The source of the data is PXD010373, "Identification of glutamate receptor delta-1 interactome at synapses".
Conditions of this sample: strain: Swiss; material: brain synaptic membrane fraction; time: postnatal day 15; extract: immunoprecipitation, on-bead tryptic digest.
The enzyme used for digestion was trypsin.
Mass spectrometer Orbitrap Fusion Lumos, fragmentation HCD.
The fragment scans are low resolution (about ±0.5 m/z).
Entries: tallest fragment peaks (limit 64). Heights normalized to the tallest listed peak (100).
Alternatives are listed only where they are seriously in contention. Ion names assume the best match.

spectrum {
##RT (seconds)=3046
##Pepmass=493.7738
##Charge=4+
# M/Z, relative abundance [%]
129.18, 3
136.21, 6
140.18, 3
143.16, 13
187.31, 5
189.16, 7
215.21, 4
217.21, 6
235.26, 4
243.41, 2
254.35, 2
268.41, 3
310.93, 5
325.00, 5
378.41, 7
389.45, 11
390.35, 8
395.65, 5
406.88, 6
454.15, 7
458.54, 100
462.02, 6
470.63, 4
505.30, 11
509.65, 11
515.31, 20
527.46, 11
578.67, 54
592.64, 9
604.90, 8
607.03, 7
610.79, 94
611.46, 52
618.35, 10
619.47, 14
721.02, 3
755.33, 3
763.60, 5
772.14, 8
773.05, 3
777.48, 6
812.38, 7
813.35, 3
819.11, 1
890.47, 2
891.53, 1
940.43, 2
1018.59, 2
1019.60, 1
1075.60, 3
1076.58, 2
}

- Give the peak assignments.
  505.30: y5; 618.35: y6 +L; 755.33: y7 +H; 378.41: y7 2+; 812.38: y8 +G; 406.88: y8 2+; 940.43: y9 +Q; 527.46: y10 2+ +L; 578.67: y16 3+; 610.79: y17 3+ +P; 143.16: b2 +AA; 813.35: y8 isotope

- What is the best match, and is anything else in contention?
  AAPPRALLELQGHLDGASR
Certainty: high, 99%

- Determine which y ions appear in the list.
  y5, y6, y7, y8, y9, y10, y16 and y17.

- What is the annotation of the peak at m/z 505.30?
  Assignment for m/z 505.30: y5, i.e. the last 5 residues (DGASR), charge 1+.

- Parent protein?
  Rab11 family-interacting protein 5 (Rab11fip5, Q8R361), residues 315 to 333.